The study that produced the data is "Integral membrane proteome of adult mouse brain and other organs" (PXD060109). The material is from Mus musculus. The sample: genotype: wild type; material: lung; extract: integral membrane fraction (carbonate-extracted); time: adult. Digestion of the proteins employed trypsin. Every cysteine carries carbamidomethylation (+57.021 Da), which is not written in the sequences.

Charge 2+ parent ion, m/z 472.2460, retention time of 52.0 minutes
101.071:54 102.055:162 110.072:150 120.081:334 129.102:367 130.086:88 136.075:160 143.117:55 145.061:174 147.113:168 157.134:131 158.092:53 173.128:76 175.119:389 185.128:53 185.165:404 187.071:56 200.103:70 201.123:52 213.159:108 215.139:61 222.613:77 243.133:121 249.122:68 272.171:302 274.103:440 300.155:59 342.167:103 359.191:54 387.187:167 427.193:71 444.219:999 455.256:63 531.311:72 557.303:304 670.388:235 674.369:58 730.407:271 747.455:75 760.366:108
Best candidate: SGELLPGDR
Confidence: 99%
Molecular formula: C39H66N12O15
Share of listed intensity explained: 50%
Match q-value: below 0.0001
Peak identities: E immonium at 102.055, b2 at 145.061, y1-NH3 at 158.092, y1 at 175.119, internal GE at 187.071, internal EL-CO at 215.139, y4(2+) at 222.613, internal EL at 243.133, b3 at 274.103, internal GEL at 300.155, a4 at 359.191, b4 at 387.187, y4-NH3 at 427.193, y4 at 444.219, y5 at 557.303, y6 at 670.388